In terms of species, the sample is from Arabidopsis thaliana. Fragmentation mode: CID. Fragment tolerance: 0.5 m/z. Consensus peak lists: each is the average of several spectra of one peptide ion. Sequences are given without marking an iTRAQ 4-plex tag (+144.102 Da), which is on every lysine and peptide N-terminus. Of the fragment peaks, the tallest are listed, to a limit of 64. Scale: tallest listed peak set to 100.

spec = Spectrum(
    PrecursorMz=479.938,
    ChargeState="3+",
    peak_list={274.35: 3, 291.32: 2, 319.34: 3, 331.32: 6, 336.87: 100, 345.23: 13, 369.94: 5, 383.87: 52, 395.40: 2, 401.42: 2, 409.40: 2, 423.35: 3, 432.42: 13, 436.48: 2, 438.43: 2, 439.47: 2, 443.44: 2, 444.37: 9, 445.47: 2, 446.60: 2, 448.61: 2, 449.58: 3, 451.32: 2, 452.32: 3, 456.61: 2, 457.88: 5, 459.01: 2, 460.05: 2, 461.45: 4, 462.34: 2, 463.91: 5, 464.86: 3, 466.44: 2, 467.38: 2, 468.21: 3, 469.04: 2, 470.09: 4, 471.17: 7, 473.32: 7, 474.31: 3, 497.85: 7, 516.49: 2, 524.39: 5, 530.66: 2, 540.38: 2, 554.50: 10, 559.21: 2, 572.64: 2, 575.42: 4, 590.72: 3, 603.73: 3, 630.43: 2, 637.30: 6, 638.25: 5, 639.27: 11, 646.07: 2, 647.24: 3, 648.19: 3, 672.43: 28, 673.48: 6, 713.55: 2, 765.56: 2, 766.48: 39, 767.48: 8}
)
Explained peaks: y3 at 331.32, y4 at 444.37, y5 at 575.42, y6 at 672.43, y6 2+ at 336.87, y8 2+ at 457.88, b3 at 524.39, b5 at 766.48, b5 2+ at 383.87, b6 2+ at 432.42, b7 2+ at 497.85, b8 2+ at 554.50, y4 iso1 at 445.47, y6 iso1 at 673.48, b5 iso1 at 767.48
Interpretation: HLELEPMIVGR (confidence 0.99)
Elemental formula: C61[13C]3H108N17[15N]O17S | Bond coverage: 5 of 10 | Organism: Arabidopsis thaliana